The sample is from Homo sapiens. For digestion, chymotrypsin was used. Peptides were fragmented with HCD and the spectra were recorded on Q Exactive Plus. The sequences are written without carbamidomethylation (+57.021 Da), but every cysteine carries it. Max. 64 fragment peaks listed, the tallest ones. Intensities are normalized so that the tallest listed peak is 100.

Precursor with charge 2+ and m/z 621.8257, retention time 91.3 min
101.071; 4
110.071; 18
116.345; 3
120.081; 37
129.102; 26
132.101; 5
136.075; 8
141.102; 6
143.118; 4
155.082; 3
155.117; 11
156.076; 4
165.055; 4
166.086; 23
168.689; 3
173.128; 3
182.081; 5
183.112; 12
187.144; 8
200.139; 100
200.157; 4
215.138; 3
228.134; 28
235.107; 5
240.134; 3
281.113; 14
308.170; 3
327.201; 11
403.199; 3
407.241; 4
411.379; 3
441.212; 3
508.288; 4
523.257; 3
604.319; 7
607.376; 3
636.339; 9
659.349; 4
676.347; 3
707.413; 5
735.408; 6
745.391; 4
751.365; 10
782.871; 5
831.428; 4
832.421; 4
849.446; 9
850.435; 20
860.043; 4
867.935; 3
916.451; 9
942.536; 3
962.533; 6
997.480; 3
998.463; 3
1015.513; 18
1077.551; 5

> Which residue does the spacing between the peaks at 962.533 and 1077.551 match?
The separation is 115.018, consistent with aspartate (D) at residue mass 115.027.

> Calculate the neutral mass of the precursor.
First m/z − 1.00728, then × 2: 1241.637 Da.

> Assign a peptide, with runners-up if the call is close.
NIVGLHTNIDF - near certain

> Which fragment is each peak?
166.09 -> y1, 281.11 -> y2, 916.45 -> y8, 1015.51 -> y9, 228.13 -> b2, 327.20 -> b3, 735.41 -> b7, 849.45 -> b8, 962.53 -> b9, 1077.55 -> b10, 831.43 -> b8-H2O, 832.42 -> b8-NH3, 200.14 -> a2, 707.41 -> a7, 308.17 -> internal GLH, 407.24 -> internal VGLH, 110.07 -> H immonium, 120.08 -> F immonium